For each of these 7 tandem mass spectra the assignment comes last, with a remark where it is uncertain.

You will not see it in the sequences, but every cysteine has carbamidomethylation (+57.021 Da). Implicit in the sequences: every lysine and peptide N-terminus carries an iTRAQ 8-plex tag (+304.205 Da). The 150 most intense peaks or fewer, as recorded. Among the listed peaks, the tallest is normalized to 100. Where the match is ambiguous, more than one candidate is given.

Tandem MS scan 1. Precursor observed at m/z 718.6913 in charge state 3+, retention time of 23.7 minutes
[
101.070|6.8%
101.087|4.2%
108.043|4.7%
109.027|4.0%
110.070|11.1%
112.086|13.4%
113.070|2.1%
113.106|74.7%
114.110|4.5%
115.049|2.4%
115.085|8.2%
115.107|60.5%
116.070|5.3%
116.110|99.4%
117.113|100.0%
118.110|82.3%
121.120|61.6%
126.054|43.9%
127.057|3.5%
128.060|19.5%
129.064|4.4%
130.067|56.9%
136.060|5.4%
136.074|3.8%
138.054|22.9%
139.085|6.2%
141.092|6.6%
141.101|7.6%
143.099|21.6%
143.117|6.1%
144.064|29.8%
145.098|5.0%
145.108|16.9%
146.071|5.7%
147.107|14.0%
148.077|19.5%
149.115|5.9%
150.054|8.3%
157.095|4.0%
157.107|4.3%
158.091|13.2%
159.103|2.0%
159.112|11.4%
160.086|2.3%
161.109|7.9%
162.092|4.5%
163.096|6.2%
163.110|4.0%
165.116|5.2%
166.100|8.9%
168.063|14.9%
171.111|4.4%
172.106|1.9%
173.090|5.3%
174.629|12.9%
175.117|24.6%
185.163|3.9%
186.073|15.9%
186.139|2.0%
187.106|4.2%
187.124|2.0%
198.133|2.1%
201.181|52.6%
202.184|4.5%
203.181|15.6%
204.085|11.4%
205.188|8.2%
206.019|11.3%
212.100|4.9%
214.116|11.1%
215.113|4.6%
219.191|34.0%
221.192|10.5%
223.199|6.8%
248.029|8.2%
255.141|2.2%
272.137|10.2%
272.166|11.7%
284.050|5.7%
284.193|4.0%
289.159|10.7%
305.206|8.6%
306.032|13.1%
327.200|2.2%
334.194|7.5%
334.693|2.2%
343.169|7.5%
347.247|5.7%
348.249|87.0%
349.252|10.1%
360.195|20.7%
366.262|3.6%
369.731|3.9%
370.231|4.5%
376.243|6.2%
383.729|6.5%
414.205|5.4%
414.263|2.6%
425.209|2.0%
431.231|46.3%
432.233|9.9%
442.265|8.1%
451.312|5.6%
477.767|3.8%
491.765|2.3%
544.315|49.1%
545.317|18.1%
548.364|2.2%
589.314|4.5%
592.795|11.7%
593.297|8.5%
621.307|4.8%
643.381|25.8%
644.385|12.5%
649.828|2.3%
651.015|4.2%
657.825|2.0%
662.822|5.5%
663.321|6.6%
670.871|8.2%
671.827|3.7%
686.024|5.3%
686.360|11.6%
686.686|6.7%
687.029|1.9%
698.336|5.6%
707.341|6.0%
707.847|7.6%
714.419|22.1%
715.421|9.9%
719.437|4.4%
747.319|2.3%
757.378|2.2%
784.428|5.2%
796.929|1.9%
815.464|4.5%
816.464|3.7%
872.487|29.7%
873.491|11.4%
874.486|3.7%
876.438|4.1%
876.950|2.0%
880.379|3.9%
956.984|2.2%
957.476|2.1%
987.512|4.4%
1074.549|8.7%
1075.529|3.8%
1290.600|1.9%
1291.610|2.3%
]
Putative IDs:
#1 HRS[+79.9663]VSESDGTAVIAAGGR	0.95
Mods: phosphorylation on S3
Identified fragments: 117.113 = reporter ion | 116.110 = reporter ion | 118.110 = reporter ion | 113.106 = reporter ion | 121.120 = reporter ion | 115.107 = reporter ion | 544.315 = y6 | 431.231 = y5 | 872.487 = y10 | 643.381 = y7 | 175.117 = y1 | 714.419 = y8 | 360.195 = y4 | 545.317 = y6 13C | 112.086 = immonium R-NH3 | 158.091 = y1-NH3 | 644.385 = y7 13C | 592.795 = b8-H3PO4²⁺ | 686.360 = p-H3PO4³⁺ 13C | 873.491 = y10 13C | 110.070 = immonium H | 289.159 = y3 | 715.421 = y8 13C | 432.233 = y5 13C | 1074.549 = y12 | 593.297 = b8-H3PO4²⁺ 13C | 442.265 = b1 | 707.847 = b11-H3PO4²⁺ 13C | 343.169 = y4-NH3 | 334.194 = b3-H3PO4²⁺ | 383.729 = b4-H3PO4²⁺ | 707.341 = b11-H3PO4²⁺ | 414.205 = y5-NH3 | 686.024 = p-H3PO4³⁺ | 621.307 = b9-H3PO4²⁺ | 215.113 = y2-NH3 | 114.110 = reporter ion | 815.464 = y9 | 987.512 = y11 | 157.107 = y1-H2O | 284.193 = int(AVI) | 816.464 = y9 13C | 671.827 = b10-H3PO4²⁺ | 874.486 = y10 13C2 | 491.765 = b6-H3PO4²⁺ | 334.693 = b3-H3PO4²⁺ 13C

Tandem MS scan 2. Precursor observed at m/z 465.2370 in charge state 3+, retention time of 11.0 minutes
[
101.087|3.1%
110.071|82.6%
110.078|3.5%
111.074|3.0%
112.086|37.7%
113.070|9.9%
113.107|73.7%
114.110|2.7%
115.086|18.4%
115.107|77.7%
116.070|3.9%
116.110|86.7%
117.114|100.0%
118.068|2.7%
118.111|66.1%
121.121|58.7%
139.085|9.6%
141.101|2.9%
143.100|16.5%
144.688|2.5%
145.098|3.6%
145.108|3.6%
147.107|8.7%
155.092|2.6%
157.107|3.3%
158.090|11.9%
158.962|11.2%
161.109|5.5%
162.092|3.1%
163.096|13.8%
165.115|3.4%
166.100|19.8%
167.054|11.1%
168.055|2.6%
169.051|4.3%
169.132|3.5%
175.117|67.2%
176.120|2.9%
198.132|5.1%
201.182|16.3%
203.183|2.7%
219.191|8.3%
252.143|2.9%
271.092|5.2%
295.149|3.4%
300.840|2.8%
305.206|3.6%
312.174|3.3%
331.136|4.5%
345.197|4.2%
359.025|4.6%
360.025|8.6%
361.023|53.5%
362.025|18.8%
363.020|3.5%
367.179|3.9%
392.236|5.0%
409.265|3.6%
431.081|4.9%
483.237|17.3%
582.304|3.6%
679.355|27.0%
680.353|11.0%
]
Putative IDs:
#1 SRS[+79.9663]PVGNHR	0.90
#2 S[+79.9663]RSPVGNHR	0.10
Localization is not certain.
Mods: phosphorylation on S3 | Protein: RNA-binding protein Rsf1 (Rsf1, Q24491)
Identified fragments under the best match: 117.114 = reporter ion | 116.110 = reporter ion | 110.071 = immonium H | 115.107 = reporter ion | 113.107 = reporter ion | 175.117 = y1 | 118.111 = reporter ion | 121.121 = reporter ion | 112.086 = immonium R-NH3 | 679.355 = y6 | 483.237 = y4 | 158.090 = y1-NH3 | 680.353 = y6 13C | 392.236 = b1 | 582.304 = y5 | 295.149 = y2-NH3 | 157.107 = y1-H2O | 312.174 = y2 | 111.074 = immonium H 13C | 176.120 = y1 13C | 114.110 = reporter ion

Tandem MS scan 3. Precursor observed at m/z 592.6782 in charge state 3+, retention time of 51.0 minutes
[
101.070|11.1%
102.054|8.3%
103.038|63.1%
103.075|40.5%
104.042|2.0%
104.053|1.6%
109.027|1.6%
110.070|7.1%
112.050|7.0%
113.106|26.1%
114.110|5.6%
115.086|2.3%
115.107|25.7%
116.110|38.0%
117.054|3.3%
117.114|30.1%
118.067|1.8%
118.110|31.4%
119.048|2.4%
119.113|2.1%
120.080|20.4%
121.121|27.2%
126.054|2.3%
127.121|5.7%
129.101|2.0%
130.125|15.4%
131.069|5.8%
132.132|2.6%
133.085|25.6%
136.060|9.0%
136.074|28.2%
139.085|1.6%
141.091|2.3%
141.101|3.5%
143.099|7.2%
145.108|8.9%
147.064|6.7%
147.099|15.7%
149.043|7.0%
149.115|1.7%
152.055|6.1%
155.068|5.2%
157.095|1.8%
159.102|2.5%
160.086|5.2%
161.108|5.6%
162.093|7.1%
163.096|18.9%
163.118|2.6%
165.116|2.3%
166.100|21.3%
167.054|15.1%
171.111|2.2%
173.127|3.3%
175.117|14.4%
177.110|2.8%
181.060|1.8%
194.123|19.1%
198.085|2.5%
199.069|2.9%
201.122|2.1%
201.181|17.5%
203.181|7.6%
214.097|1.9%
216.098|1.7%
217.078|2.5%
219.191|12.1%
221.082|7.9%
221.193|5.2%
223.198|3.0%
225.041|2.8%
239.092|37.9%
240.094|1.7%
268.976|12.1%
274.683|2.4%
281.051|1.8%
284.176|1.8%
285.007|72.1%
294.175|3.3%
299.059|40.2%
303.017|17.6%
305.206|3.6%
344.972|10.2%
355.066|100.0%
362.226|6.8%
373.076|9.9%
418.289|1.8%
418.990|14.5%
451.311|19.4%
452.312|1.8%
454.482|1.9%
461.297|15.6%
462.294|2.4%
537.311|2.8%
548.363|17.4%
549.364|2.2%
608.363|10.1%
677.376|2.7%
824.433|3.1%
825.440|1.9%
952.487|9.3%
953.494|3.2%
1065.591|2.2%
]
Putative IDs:
#1 GVFSEQLYPK	0.90
Mods: only the fixed ones | Protein: Glutathione S transferase T1 (GstT1, Q7K0B6)
Identified fragments: 116.110 = reporter ion | 118.110 = reporter ion | 117.114 = reporter ion | 136.074 = immonium Y | 121.121 = reporter ion | 113.106 = reporter ion | 115.107 = reporter ion | 451.311 = y1 | 548.363 = y2 | 461.297 = b2 | 101.070 = immonium Q | 608.363 = b3 | 952.487 = b6 | 102.054 = immonium E | 362.226 = b1 | 114.110 = reporter ion | 305.206 = intact tag | 953.494 = b6 13C | 824.433 = b5 | 677.376 = b4-H2O | 274.683 = y2²⁺ | 549.364 = y2 13C | 119.113 = reporter ion | 825.440 = b5 13C | 452.312 = y1 13C

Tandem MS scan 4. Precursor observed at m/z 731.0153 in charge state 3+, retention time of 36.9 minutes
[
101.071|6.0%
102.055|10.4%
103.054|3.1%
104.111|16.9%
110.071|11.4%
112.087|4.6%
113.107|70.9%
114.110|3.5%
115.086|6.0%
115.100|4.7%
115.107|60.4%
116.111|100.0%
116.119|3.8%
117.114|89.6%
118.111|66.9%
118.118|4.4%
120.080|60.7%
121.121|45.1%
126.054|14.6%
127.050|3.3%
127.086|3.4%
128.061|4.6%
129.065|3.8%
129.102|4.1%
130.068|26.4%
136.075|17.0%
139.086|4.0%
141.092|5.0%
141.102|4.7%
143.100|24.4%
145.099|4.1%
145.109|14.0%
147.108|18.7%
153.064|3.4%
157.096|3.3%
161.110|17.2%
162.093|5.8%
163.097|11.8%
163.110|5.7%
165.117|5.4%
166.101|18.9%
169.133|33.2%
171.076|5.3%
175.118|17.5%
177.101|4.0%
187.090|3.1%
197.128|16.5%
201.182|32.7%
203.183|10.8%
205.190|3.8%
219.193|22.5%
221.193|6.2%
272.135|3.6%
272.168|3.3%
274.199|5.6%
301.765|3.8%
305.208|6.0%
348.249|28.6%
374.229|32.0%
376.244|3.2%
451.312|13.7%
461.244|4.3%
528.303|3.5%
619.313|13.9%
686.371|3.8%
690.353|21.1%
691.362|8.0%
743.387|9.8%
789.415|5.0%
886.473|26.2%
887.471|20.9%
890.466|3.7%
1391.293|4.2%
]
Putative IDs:
#1 S[+79.9663]PGASGFTSEPVASATANR	0.95
Mods: phosphorylation on S1
Identified fragments: 116.111 = reporter ion | 117.114 = reporter ion | 113.107 = reporter ion | 118.111 = reporter ion | 115.107 = reporter ion | 121.121 = reporter ion | 886.473 = y9 | 690.353 = y7 | 887.471 = y9 13C | 175.118 = y1 | 619.313 = y6 | 102.055 = immonium E | 743.387 = b6-H3PO4 | 691.362 = y7 13C | 789.415 = y8 | 112.087 = immonium R-NH3 | 118.118 = reporter ion | 461.244 = y4 | 116.119 = reporter ion | 686.371 = b5-H3PO4 | 890.466 = b7-H3PO4 | 272.135 = y2-NH3 | 114.110 = reporter ion | 528.303 = b3-H3PO4

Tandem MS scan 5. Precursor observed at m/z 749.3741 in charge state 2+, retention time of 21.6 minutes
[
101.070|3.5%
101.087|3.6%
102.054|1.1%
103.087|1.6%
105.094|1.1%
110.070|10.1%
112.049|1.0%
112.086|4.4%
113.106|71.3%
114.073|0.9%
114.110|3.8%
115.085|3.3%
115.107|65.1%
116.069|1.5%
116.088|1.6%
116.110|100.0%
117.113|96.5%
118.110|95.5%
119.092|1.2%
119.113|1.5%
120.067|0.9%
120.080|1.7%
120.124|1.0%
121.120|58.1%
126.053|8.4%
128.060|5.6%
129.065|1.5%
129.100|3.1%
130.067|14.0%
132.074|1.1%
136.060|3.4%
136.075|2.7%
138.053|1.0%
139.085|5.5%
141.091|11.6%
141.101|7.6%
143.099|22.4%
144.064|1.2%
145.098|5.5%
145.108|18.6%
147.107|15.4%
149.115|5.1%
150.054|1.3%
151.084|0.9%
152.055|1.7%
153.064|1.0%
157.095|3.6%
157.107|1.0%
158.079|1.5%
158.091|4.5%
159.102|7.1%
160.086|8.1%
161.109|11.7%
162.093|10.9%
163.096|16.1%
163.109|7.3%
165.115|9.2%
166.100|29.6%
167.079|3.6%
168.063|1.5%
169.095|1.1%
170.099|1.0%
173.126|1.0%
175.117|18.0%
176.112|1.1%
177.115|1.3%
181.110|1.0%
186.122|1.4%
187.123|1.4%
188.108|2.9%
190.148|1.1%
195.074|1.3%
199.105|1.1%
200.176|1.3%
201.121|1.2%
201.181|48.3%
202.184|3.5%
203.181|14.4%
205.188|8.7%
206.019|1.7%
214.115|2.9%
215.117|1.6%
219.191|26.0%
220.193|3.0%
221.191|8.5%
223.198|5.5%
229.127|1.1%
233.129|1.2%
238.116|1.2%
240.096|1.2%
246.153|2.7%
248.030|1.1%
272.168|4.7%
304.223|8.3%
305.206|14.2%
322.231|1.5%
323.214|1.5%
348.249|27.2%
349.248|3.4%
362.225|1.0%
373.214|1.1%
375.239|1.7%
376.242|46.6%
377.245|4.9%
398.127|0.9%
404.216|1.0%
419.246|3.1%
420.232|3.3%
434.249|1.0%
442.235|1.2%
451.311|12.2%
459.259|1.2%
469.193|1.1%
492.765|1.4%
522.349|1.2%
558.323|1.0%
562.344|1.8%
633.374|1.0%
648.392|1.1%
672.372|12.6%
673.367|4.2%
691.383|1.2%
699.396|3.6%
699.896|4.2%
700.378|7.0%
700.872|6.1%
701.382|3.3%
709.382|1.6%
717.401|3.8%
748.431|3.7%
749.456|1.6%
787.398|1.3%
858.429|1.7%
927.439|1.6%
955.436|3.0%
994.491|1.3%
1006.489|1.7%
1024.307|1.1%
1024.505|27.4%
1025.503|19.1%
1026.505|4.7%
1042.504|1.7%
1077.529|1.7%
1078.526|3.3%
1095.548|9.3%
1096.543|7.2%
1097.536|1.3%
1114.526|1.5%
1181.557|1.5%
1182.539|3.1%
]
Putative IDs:
#1 APS[+79.9663]ADNVNVAR	0.99
Mods: phosphorylation on S3 | Protein: Probable elongation factor 1-beta (eEF1beta, O96827)
Identified fragments: 116.110 = reporter ion | 117.113 = reporter ion | 118.110 = reporter ion | 113.106 = reporter ion | 115.107 = reporter ion | 121.120 = reporter ion | 376.242 = b1 | 1024.505 = y10-H3PO4 | 348.249 = a1 | 1025.503 = y10-H3PO4 13C | 175.117 = y1 | 305.206 = intact tag | 672.372 = y6 | 700.378 = p-H3PO4²⁺ | 377.245 = b1 13C | 1026.505 = y10-H3PO4 13C2 | 158.091 = y1-NH3 | 112.086 = immonium R-NH3 | 114.110 = reporter ion | 349.248 = a1 13C | 246.153 = y2 | 858.429 = y8 | 927.439 = y9-H3PO4 | 119.113 = reporter ion | 787.398 = y7 | 442.235 = y4-NH3 | 459.259 = y4 | 229.127 = y2-NH3 | 157.107 = y1-H2O | 558.323 = y5

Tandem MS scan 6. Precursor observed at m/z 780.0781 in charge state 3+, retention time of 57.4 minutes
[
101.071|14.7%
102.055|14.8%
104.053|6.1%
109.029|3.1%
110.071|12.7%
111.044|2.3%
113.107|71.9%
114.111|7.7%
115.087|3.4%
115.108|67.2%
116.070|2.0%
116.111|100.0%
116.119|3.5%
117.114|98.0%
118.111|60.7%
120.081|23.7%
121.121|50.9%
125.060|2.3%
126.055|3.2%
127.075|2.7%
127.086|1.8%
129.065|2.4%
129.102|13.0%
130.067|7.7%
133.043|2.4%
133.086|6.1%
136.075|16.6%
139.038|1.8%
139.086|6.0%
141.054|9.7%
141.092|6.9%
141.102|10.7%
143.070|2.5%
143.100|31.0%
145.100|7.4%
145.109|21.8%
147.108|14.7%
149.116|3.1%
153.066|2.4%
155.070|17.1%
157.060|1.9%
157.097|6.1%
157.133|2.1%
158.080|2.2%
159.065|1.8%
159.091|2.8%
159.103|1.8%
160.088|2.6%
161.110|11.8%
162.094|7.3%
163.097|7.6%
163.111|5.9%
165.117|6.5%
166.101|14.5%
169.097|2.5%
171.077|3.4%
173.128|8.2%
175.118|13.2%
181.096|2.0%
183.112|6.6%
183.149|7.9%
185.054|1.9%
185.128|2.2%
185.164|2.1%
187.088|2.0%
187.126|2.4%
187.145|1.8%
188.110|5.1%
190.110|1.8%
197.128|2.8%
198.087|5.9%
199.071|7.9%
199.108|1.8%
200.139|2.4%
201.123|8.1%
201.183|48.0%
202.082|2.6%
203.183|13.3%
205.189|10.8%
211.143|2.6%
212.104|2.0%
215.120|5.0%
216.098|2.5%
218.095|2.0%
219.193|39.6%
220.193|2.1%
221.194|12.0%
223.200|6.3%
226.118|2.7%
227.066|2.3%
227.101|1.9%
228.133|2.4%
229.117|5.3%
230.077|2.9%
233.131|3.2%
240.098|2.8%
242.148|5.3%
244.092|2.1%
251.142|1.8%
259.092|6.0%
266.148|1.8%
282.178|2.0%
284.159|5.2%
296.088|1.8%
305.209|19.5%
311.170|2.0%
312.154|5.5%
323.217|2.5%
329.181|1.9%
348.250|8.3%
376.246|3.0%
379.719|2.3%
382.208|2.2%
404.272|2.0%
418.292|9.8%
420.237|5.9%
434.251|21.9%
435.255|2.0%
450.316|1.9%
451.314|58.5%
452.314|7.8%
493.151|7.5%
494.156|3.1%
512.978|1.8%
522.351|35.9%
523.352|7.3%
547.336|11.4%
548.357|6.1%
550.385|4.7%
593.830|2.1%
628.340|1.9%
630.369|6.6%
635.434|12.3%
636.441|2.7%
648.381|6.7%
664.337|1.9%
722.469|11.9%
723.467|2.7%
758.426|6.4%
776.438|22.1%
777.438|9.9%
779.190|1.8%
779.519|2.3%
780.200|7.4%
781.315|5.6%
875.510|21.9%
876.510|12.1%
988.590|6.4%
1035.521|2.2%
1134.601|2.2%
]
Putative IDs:
#1 ELTQVLS[+79.9663]ESNMSLAK	0.85
#2 ELTQVLSES[+79.9663]NMSLAK	0.15
Localization is not certain.
Mods: phosphorylation on S7
Identified fragments under the best match: 116.111 = reporter ion | 117.114 = reporter ion | 113.107 = reporter ion | 115.108 = reporter ion | 118.111 = reporter ion | 451.314 = y1 | 121.121 = reporter ion | 522.351 = y2 | 776.438 = b4 | 434.251 = b1 | 875.510 = b5 | 305.209 = intact tag | 102.055 = immonium E | 101.071 = immonium Q | 635.434 = y3 | 876.510 = b5 13C | 722.469 = y4 | 547.336 = b2 | 777.438 = b4 13C | 452.314 = y1 13C | 114.111 = reporter ion | 523.352 = y2 13C | 648.381 = b3 | 630.369 = b3-H2O | 758.426 = b4-H2O | 988.590 = b6 | 104.053 = immonium M | 116.119 = reporter ion | 636.441 = y3 13C | 723.467 = y4 13C | 435.255 = b1 13C | 311.170 = int(TQV-H2O) | 329.181 = int(TQV)

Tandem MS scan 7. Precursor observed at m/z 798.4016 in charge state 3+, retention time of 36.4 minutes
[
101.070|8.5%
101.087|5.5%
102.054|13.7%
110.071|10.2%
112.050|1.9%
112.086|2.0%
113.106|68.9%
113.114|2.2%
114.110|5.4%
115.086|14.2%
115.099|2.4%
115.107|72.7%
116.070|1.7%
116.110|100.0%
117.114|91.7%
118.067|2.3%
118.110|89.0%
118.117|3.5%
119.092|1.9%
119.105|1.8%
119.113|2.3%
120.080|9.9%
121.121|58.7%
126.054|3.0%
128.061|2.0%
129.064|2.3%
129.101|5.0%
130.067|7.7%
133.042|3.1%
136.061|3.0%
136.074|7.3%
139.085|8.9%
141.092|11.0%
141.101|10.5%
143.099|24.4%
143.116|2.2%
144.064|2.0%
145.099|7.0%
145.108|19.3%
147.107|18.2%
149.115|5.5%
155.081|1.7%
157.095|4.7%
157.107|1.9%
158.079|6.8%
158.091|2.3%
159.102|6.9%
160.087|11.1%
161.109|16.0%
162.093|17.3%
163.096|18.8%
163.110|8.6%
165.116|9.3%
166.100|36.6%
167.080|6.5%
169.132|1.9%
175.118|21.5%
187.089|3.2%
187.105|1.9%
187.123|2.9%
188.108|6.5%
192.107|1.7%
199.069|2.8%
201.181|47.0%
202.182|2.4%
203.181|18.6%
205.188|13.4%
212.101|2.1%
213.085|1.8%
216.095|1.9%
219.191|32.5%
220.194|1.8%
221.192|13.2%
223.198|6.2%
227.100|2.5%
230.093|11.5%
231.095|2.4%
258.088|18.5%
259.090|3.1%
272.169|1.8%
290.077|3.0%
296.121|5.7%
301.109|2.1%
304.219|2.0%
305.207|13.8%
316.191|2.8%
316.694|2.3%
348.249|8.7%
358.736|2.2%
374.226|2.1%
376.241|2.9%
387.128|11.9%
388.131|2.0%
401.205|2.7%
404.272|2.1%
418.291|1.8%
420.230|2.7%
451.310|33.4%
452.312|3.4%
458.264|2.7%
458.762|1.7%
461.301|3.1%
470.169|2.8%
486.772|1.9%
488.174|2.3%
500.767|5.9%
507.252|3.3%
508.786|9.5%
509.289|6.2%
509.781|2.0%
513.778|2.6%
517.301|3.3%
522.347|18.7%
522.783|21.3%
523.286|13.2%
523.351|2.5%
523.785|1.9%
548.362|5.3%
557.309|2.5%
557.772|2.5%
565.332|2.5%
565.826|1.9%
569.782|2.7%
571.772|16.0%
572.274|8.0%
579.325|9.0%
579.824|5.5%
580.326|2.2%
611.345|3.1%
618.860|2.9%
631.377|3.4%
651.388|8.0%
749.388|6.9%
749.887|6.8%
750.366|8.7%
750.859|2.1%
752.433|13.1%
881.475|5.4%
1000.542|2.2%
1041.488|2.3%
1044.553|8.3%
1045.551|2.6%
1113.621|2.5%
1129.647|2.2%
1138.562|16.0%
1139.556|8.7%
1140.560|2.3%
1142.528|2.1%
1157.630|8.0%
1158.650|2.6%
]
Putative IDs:
#1 RTS[+79.9663]IGNELPCETEAK	0.80
#2 RT[+79.9663]SIGNELPCETEAK	0.20
Localization is not certain.
Protein: Toucan protein (toc, O46112)
Identified fragments under the best match: 116.110 = reporter ion | 117.114 = reporter ion | 118.110 = reporter ion | 115.107 = reporter ion | 113.106 = reporter ion | 121.121 = reporter ion | 451.310 = y1 | 522.783 = b7-H3PO4²⁺ | 522.347 = y2 | 571.772 = b7²⁺ | 1138.562 = y7 | 305.207 = intact tag | 102.054 = immonium E | 523.286 = b7-H3PO4²⁺ 13C | 752.433 = y4 | 579.325 = b8-H3PO4²⁺ | 1139.556 = y7 13C | 1044.553 = b7-H3PO4 | 572.274 = b7²⁺ 13C | 651.388 = y3 | 1157.630 = b8-H3PO4 | 579.824 = b8-H3PO4²⁺ 13C | 114.110 = reporter ion | 881.475 = y5 | 118.117 = reporter ion | 452.312 = y1 13C | 631.377 = b3-H3PO4 | 507.252 = b6²⁺ | 461.301 = b1 | 133.042 = immonium C(cam) | 316.191 = b3-H3PO4²⁺ | 569.782 = y7²⁺ | 458.264 = b6-H3PO4²⁺ | 1045.551 = b7-H3PO4 13C | 523.351 = y2 13C | 1140.560 = y7 13C2 | 119.113 = reporter ion | 316.694 = b3-H3PO4²⁺ 13C | 113.114 = reporter ion | 580.326 = b8-H3PO4²⁺ 13C2 | 1142.528 = b7 | 112.086 = immonium R-NH3 | 523.785 = b7-H3PO4²⁺ 13C2 | 119.105 = reporter ion | 458.762 = b6-H3PO4²⁺ 13C

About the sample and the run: Source species: Drosophila melanogaster. Conditions of this sample: material: male reproductive system (testis, accessory gland, ejaculatory duct, ejaculatory bulb); extract: TiO2 phosphopeptide enrichment; mixed conditions: Wolbachia wMel-infected and uninfected males, 3 replicates each. Proteins were digested with trypsin. Acquisition: HCD on Q Exactive HF.